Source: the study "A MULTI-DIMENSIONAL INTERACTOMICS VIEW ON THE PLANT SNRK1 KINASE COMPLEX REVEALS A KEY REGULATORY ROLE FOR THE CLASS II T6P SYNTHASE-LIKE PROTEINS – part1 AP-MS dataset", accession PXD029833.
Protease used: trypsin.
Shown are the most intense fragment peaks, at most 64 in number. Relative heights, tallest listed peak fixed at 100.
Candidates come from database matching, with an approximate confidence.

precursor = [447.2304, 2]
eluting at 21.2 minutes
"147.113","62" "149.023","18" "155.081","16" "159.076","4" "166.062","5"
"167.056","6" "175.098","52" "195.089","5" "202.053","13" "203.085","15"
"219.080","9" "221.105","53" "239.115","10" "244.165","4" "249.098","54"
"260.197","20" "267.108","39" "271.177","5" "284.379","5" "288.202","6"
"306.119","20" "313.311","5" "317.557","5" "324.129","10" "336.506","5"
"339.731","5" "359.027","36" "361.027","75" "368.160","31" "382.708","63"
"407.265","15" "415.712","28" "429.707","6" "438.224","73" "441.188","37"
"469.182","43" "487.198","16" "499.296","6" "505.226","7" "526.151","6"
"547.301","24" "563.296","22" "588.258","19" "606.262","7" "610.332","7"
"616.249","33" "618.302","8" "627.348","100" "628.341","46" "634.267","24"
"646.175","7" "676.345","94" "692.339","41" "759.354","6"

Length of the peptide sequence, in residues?
Residues: 7.

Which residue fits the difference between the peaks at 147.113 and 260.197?
The match is leucine or isoleucine (L/I): gap 113.084, residue mass 113.084.

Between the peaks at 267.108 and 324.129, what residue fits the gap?
Gap of 57.021 observed, consistent with residue mass 57.021 for glycine (G).

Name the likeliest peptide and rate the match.
EHGYFLK, probability 0.99

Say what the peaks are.
* 147.113 = y1
* 195.089 = internal HG
* 239.115 = a2
* 249.098 = b2-H2O
* 260.197 = y2
* 267.108 = b2
* 306.119 = b3-H2O
* 324.129 = b3
* 368.160 = internal GYF
* 382.708 = y6++
* 407.265 = y3
* 438.224 = p-H2O++
* 469.182 = b4-H2O
* 487.198 = b4
* 610.332 = y5-NH3
* 616.249 = b5-H2O
* 627.348 = y5
* 634.267 = b5

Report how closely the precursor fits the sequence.
We calculate m/z 447.2294, so the error is +2.2 ppm.

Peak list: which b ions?
b2, b3, b4 and b5.

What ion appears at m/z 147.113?
The ion at m/z 147.113 is y1, corresponding to the last residue (K), charge 1+.